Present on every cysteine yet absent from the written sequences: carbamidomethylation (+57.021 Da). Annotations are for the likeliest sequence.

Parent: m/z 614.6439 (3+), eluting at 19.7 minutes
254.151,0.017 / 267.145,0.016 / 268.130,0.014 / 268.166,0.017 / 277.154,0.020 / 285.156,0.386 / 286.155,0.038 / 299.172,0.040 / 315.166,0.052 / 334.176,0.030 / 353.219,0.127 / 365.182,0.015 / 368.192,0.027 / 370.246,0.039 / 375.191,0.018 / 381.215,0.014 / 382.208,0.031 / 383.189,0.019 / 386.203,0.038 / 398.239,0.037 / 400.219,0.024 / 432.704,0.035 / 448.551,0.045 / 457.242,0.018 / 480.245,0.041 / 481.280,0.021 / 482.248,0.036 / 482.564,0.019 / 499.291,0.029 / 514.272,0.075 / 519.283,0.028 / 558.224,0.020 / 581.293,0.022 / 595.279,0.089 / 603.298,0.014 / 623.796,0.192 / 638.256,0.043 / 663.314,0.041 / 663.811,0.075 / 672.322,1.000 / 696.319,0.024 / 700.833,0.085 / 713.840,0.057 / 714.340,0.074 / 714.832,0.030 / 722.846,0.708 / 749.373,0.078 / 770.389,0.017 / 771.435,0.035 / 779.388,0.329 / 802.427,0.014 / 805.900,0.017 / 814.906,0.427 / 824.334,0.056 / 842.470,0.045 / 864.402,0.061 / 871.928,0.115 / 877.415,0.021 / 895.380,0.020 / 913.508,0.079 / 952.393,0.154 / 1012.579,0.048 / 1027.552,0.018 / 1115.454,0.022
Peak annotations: 519.283 [y4], 749.373 [y6 +TE], 375.191 [y6^2], 864.402 [y7 +D], 432.704 [y7^2], 595.279 [y10^2 +PID], 623.796 [y11^2 +G], 672.322 [y12^2 +P], 722.846 [y13^2 +T], 779.388 [y14^2 +I], 814.906 [y15^2 +A], 871.928 [y16^2 +N], 285.156 [b3 +VNA], 398.239 [b4 +I], 499.291 [b5 +T], 663.314 [y12-H2O^2], 663.811 [y12-NH3^2], 713.840 [y13-H2O^2], 770.389 [y14-H2O^2], 805.900 [y15-H2O^2], 267.145 [b3-H2O], 268.130 [b3-NH3], 381.215 [b4-NH3], 481.280 [b5-H2O], 370.246 [a4], 268.166 [internal GPI], 299.172 [internal NAI], 383.189 [internal GPID], 400.219 [internal NAIT], 480.245 [internal PGPID], 714.340 [y13-H2O^2 M+1]
Matches:
* VNAITPGPIDDTEGMRR	0.99
Modified residues: none; Calculated mass: 1840.9101 Da; Error: -0.1 ppm; Share of listed intensity explained: 75%; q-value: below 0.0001
Probably mixed in: SQVAAVPDTLAR, 2+, precursor 614.34. Ions: 315.166 [b3], 386.203 [b4], 457.242 [b5], 771.435 [y7], 842.470 [y8], 913.508 [y9], 1012.579 [y10]

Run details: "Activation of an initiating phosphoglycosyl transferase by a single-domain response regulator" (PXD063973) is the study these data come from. Sample species: Myxococcus xanthus DK 1622. Conditions of this sample: strain: DK1622 background; material: cells. Enzymatic digestion was performed using trypsin. Instrument: Orbitrap Exploris 480; fragmentation: HCD.